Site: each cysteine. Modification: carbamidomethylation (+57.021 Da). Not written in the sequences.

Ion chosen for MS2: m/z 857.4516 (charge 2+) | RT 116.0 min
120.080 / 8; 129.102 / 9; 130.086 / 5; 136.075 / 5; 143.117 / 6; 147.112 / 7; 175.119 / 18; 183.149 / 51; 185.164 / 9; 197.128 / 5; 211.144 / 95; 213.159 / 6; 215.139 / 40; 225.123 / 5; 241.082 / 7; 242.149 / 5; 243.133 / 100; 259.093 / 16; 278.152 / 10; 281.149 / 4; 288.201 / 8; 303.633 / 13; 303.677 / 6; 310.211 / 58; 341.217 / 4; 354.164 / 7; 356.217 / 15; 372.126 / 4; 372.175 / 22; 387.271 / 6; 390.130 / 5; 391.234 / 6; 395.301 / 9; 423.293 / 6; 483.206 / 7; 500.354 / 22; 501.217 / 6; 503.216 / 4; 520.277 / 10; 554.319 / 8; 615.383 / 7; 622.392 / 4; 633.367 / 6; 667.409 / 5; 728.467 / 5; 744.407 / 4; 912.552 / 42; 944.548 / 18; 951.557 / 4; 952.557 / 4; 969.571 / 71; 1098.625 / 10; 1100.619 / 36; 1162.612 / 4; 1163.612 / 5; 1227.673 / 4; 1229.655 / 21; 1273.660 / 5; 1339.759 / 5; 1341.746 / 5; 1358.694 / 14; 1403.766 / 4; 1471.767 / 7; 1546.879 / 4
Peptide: IELEEMGPSLDLVLR (high, 90%)
PTMs: none | Cleavages seen: 12 of 14 | Protein match: Ribosome production factor 2 homolog (RPF2, Q9H7B2) | Location: 212-226 | Observed mass: 1712.889 Da
Assignments: 243.133 (b2) | 969.571 (y9) | 912.552 (y8) | 215.139 (a2) | 1100.619 (y10) | 500.354 (y4) | 372.175 (ELE internal) | 1229.655 (y11) | 175.119 (y1) | 259.093 (EE internal) | 356.217 (b3) | 1358.694 (y12) | 185.164 (LV-28 internal) | 288.201 (y2) | 615.383 (y5) | 354.164 (ELE-18 internal) | 1471.767 (y13) | 241.082 (EE-18 internal) | 501.217 (ELEE internal) | 213.159 (LV internal) | 387.271 (y3) | 728.467 (y6) | 390.130 (EEM internal) | 225.123 (b2-18) | 952.557 (y9-17) | 503.216 (LEEM internal) | 951.557 (y9-18)

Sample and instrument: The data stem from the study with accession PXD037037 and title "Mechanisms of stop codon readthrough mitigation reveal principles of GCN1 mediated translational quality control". Organisms in this study: Caenorhabditis elegans and Homo sapiens. Protease: trypsin. Recorded with HCD fragmentation (instrument: Q Exactive HF).